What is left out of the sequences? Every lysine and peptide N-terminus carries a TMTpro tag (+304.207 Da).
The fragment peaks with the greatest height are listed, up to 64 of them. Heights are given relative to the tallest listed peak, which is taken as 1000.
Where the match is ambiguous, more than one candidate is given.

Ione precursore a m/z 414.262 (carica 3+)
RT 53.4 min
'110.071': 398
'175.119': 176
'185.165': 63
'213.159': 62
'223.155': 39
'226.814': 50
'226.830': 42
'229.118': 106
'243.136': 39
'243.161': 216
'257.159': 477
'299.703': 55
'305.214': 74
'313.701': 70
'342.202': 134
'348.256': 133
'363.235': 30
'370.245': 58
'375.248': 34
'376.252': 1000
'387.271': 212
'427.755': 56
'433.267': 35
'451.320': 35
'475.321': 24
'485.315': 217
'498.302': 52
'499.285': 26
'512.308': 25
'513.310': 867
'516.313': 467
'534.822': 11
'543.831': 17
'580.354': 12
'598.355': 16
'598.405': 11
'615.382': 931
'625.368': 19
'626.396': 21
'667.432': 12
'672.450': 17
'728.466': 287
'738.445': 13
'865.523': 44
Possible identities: {"AHIVELVR": 0.99}
Mods: only the fixed ones; Formula: C50[13C]7H98N14[15N]2O14; Share of listed intensity explained: 91%; Backbone bonds with an ion: 6 of 7; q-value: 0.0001; Measured neutral mass: 1239.764 Da
Fragment assignments: {"110.071": "Imm-H", "175.119": "y1", "185.165": "internal IV-CO", "213.159": "internal IV", "229.118": "internal VE", "243.136": "internal EL", "257.159": "b2(2+)", "305.214": "tag ion", "313.701": "b3(2+)", "342.202": "internal IVE", "348.256": "a1", "363.235": "b4(2+)", "370.245": "y3-NH3", "376.252": "b1", "387.271": "y3", "427.755": "b5(2+)", "433.267": "y7(2+)", "485.315": "a2", "498.302": "y4-H2O", "499.285": "y4-NH3", "513.310": "b2", "516.313": "y4", "598.355": "y5-NH3", "615.382": "y5", "626.396": "b3", "728.466": "y6", "865.523": "y7"}

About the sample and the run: The protease here was trypsin. For these measurements the instrument was Orbitrap Fusion Lumos.